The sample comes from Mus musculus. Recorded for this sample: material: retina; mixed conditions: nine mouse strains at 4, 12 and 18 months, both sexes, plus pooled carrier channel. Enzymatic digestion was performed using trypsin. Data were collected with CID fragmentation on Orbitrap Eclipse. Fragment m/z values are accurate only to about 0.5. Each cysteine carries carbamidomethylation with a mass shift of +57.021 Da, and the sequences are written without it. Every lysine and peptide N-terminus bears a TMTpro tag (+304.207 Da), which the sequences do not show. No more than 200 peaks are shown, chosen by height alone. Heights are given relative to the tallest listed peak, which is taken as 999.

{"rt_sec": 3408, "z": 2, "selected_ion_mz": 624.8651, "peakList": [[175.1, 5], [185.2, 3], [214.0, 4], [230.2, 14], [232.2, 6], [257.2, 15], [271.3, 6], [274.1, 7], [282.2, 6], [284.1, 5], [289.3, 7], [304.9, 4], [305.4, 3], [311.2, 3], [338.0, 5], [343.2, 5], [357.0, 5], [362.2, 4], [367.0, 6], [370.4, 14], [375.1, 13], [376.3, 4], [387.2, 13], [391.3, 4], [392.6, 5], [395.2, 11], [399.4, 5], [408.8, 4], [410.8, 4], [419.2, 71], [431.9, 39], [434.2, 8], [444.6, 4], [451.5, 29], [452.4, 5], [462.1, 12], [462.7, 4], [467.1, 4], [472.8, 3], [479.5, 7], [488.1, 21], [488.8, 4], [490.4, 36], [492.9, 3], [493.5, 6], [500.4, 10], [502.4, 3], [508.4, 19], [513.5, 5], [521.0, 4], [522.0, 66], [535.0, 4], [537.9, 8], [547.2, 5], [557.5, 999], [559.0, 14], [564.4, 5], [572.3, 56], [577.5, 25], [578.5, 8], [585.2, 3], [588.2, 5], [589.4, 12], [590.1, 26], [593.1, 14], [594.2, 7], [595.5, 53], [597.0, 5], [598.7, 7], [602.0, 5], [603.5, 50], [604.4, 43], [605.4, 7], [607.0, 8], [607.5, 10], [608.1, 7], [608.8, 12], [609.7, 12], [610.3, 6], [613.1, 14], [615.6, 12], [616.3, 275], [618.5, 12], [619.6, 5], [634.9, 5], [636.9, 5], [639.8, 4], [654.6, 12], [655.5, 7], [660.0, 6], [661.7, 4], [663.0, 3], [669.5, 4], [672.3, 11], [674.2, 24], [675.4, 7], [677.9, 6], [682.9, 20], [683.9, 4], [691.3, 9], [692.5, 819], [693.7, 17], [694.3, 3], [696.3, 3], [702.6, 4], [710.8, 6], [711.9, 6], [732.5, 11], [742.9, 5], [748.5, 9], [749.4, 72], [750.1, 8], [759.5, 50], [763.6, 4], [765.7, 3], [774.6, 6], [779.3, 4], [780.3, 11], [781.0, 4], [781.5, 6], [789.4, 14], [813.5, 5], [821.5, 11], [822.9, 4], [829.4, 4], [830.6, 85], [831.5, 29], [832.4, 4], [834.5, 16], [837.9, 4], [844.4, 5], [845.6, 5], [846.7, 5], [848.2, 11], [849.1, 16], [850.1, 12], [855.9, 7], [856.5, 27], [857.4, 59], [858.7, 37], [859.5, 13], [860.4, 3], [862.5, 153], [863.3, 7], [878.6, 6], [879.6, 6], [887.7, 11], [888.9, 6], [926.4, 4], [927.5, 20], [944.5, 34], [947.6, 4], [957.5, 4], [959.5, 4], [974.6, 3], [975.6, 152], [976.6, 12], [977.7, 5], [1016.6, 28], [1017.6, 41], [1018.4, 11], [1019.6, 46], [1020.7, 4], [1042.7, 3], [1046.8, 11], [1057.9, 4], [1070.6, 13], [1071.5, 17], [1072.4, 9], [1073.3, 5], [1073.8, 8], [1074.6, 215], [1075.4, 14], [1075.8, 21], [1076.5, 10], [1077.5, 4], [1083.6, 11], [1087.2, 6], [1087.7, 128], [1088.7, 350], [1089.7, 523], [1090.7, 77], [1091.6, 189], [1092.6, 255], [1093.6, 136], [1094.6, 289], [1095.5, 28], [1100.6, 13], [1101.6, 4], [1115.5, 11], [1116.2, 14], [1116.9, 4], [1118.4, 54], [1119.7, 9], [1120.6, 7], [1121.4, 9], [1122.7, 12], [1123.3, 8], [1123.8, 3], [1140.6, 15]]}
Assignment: NASDGLLVR, probability 0.99
Modified residues: only the fixed ones; Molecular formula: C47[13C]7H94N14[15N]2O17; Mass error: -0.2 ppm; Intensity explained: 40%; Backbone bonds with an ion: 8 of 8; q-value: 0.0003; Protein's organism: Mus musculus; Observed mass: 1247.716 Da
Fragment assignments: 419.2 [b1] | 490.4 [b2] | 557.5 [y5] | 577.5 [b3] | 578.5 [b3 13C] | 692.5 [b4] | 749.4 [b5] | 759.5 [y7] | 830.6 [y8] | 831.5 [y8 13C] | 862.5 [b6] | 975.6 [b7] | 976.6 [b7 13C] | 1074.6 [b8]